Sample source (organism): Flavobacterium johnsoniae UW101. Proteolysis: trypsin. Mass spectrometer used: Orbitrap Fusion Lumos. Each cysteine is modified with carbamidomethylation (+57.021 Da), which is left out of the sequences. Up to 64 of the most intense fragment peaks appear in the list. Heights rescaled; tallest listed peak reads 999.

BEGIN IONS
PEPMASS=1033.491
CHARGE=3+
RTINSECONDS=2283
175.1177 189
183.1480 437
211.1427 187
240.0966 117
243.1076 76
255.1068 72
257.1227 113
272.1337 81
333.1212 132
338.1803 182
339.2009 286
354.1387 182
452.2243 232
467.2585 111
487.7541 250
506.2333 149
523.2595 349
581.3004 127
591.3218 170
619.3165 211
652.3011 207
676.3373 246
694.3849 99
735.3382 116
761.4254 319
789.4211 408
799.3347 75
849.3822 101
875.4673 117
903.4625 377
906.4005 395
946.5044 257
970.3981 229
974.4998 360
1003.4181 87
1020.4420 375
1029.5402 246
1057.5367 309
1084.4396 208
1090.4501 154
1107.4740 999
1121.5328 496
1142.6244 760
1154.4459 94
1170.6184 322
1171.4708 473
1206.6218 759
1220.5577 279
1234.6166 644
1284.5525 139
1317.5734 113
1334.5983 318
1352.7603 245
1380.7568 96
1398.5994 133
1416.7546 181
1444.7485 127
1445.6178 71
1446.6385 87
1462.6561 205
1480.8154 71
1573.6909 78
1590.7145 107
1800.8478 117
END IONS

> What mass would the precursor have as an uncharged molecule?
3097.451 Da, found by subtracting 1.00728 from the m/z and multiplying the difference by 3.

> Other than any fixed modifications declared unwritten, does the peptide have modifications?
Yes, list oxidation on M10 and oxidation on M22.

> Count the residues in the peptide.
Peptide length = 27 residues.

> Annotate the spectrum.
175.1177 [y1 +R]; 338.1803 [y2 +Y]; 452.2243 [y3 +N]; 523.2595 [y4 +A]; 652.3011 [y5 +E]; 799.3347 [y6 +M(ox)]; 970.3981 [y8 +GN]; 1084.4396 [y9 +N]; 1171.4708 [y10 +S]; 1284.5525 [y11 +L]; 1398.5994 [y12 +N]; 272.1337 [b2 +DR]; 506.2333 [b4 +FS]; 619.3165 [b5 +I]; 676.3373 [b6 +G]; 789.4211 [b7 +I]; 903.4625 [b8 +N]; 974.4998 [b9 +A]; 487.7541 [b9^2]; 1121.5328 [b10 +M(ox)]; 1234.6166 [b11 +L]; 1444.7485 [b13 +PI]; 735.3382 [y6-CH4SO]; 849.3822 [y7-CH4SO]; 906.4005 [y8-CH4SO]; 1020.4420 [y9-CH4SO]; 1107.4740 [y10-CH4SO]; 1154.4459 [y10-NH3]; 1220.5577 [y11-CH4SO]; 1334.5983 [y12-CH4SO]; 1462.6561 [y13-CH4SO]; 1590.7145 [y14-CH4SO]; 1800.8478 [y16-CH4SO]; 255.1068 [b2-NH3]; 1057.5367 [b10-CH4SO]; 1170.6184 [b11-CH4SO]; 1380.7568 [b13-CH4SO]; 591.3218 [a5]; 761.4254 [a7]; 875.4673 [a8]; 946.5044 [a9]; 1206.6218 [a11]; 1416.7546 [a13]; 333.1212 [int. NAM(ox)]; 339.2009 [int. PIQ]; 467.2585 [int. PIQQ]; 581.3004 [int. PIQQN]; 694.3849 [int. PIQQNL]

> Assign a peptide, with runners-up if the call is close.
DRFSIGINAM(ox)LPIQQNLSNGNM(ox)EANYR [confident]

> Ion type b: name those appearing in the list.
b2, b4, b5, b6, b7, b8, b9, b10, b11 and b13.

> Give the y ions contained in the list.
y1, y2, y3, y4, y5, y6, y8, y9, y10, y11 and y12.

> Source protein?
Transporter (Fjoh_5008, A5F9W0), residues 284 to 310.